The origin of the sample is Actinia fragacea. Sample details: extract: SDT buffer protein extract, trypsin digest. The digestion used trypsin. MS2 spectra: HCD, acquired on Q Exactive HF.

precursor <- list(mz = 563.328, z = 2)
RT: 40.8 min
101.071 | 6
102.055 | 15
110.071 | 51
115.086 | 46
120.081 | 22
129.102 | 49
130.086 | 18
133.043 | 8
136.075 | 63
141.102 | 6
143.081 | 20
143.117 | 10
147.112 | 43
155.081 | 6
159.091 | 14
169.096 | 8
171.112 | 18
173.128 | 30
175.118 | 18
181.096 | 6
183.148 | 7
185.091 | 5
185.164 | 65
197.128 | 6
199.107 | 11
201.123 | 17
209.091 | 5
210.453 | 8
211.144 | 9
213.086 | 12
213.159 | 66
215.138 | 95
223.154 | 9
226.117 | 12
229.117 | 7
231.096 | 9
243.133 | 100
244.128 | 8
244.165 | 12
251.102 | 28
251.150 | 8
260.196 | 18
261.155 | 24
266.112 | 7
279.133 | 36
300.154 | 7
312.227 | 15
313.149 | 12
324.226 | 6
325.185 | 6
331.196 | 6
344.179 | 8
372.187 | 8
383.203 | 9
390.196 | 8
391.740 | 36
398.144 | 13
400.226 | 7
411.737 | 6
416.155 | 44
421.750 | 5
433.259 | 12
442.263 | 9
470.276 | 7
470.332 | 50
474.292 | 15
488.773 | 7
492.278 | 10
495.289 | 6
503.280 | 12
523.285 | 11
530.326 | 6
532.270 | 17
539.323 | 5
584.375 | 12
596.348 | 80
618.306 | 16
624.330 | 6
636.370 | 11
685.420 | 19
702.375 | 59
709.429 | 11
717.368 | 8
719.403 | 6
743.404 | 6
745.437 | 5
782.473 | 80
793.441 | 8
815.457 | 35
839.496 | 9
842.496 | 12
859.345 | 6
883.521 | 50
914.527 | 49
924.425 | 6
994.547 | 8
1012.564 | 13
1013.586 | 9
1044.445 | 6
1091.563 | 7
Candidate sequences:
* IETPTNPLLK, 0.99
Formula: C51H88N12O16 | Matched intensity: 35% | Cleavages seen: 8 of 9 | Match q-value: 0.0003 | Protein match: cystathionine gamma-lyase (LOC116290948, A0A6P8HG42) | Position in protein: 154-163 | Residues whose order the peaks leave open: P7-L8
Interpreted peaks:
| m/z | ion |
|---|---|
| 147.112 | y1 |
| 260.196 | y2 |
| 470.332 | y4 |
| 584.375 | y5 |
| 685.420 | y6 |
| 782.473 | y7 |
| 391.740 | y7 2+ |
| 883.521 | y8 |
| 442.263 | y8 2+ |
| 1012.564 | y9 |
| 243.133 | b2 |
| 344.179 | b3 |
| 129.102 | y1-H2O |
| 130.086 | y1-NH3 |
| 433.259 | y8-H2O 2+ |
| 994.547 | y9-H2O |
| 215.138 | a2 |
| 300.154 | internal TPT |
| 313.149 | internal PTN |
| 324.226 | internal PLL |
| 325.185 | internal NPL |
| 523.285 | internal PTNPL |
| 636.370 | internal PTNPLL |
| 102.055 | imm E |